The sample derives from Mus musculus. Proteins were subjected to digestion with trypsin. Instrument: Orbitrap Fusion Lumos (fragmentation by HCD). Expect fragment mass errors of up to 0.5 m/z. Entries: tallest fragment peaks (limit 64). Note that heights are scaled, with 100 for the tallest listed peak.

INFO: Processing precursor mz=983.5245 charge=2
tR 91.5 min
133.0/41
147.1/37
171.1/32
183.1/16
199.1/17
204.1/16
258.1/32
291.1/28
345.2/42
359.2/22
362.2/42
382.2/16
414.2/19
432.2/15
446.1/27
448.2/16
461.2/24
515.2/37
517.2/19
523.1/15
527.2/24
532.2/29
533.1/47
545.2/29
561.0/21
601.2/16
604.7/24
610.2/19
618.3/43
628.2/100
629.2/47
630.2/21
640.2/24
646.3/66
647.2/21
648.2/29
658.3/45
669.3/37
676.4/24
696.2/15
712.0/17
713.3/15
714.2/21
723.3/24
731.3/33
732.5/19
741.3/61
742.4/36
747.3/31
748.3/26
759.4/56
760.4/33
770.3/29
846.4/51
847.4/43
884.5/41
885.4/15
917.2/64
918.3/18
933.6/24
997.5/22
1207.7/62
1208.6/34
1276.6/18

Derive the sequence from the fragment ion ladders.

From precursor m/z 983.5245 and charge 2+, the neutral mass comes to 1965.034 Da.

y series (read from the C-terminus; start 19.018, water plus a proton):
y1 147.1: +128.1 = K/Q
y2 204.1: +57.0 = G
y3 291.1: +87.0 = S
y4 362.2: +71.1 = A
y5 461.2: +99.0 = V
y6 532.2: +71.0 = A
y7 669.3: +137.1 = H
y8 770.3: +101.0 = T
y9 884.5: +114.2 = N
y10 997.5: +113.0 = L/I
y12 1207.7: +210.2 = maybe L/I + P; order not shown
What is left from the last y ion to MH+: 758.3 = a gap (residues unknown)

Take a proton (1.007) as the start and read the b series from the N-terminus:
b2 199.1: +198.1 = maybe P + T, or V + V; order not shown
b3 359.2: +160.1 = C(+57.02)
b4 446.1: +86.9 = S
b5 533.1: +87.0 = S
b6 646.3: +113.2 = L/I
b7 759.4: +113.1 = L/I

These singly charged ions give only part of the sequence: [198.1]C(cam)SSLL[210.2]LNTHAVASG(K/Q). Each L may be isoleucine.

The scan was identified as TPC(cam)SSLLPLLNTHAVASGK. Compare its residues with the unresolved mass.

The gap of 198.1 is TP, calculated 198.100.
The gap of 210.2 is PL, calculated 210.137.
The peptide's calculated mass is 1965.035 Da.

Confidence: high, 99%
What each peak is: 147.1 is y1; 171.1 is a2; 199.1 is b2; 204.1 is y2; 291.1 is y3; 359.2 is b3; 362.2 is y4; 446.1 is b4; 461.2 is y5; 515.2 is b5-H2O; 532.2 is y6; 533.1 is b5; 618.3 is a6; 628.2 is b6-H2O; 629.2 is b6-H2O iso1; 646.3 is b6; 647.2 is b6 iso1; 669.3 is y7; 731.3 is a7; 741.3 is b7-H2O; 742.4 is b7-H2O iso1; 759.4 is b7; 760.4 is b7 iso1; 770.3 is y8; 884.5 is y9; 885.4 is y9 iso1; 997.5 is y10; 1207.7 is y12; 1208.6 is y12 iso1